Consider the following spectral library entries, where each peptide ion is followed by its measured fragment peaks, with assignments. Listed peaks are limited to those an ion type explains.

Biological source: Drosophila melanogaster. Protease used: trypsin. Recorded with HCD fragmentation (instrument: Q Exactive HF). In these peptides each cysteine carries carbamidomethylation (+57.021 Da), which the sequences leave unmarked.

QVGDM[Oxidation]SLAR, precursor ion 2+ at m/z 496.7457
72.082: 16 "Imm-V"
84.045: 7 "Imm-Q-NH3"
86.097: 100 "Imm-L/I"
101.071: 5 "a_1"
158.091: 1 "y_1-NH3"
175.119: 13 "y_1"
200.140: 21 "a_2"
210.125: 7 "b_2-H2O"
211.107: 8 "b_2-NH3"
228.135: 1 "b_2"
246.156: 11 "y_2"
320.093: 1 "int GDM[Oxidation]"
354.673: 1 "y_6++"
359.240: 6 "y_3"
382.172: 2 "b_4-H2O"
383.158: 5 "b_4-NH3"
428.263: 5 "y_4-H2O"
446.272: 15 "y_4"
487.741: 18 "precursor-H2O++"
529.309: 10 "y_5-CH4SO"
593.306: 7 "y_5"
701.359: 23 "y_7-CH4SO"
708.344: 2 "y_6"
765.358: 18 "y_7"
How sure: 99%

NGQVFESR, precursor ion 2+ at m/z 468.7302
72.081: 17 "Imm-V"
84.045: 27 "Imm-E-H2O"
87.056: 21 "a_1"
101.072: 45 "Imm-Q"
120.081: 19 "Imm-F"
144.076: 5 "a_2"
154.062: 4 "b_2-H2O"
172.072: 28 "b_2"
175.120: 16 "y_1"
245.125: 5 "y_2-NH3"
262.151: 60 "y_2"
282.120: 5 "b_3-H2O"
283.104: 34 "b_3-NH3"
300.132: 33 "b_3"
374.192: 14 "y_6-H2O++"
391.193: 27 "y_3"
538.263: 100 "y_4"
637.329: 78 "y_5"
765.388: 4 "y_6"
How sure: 99%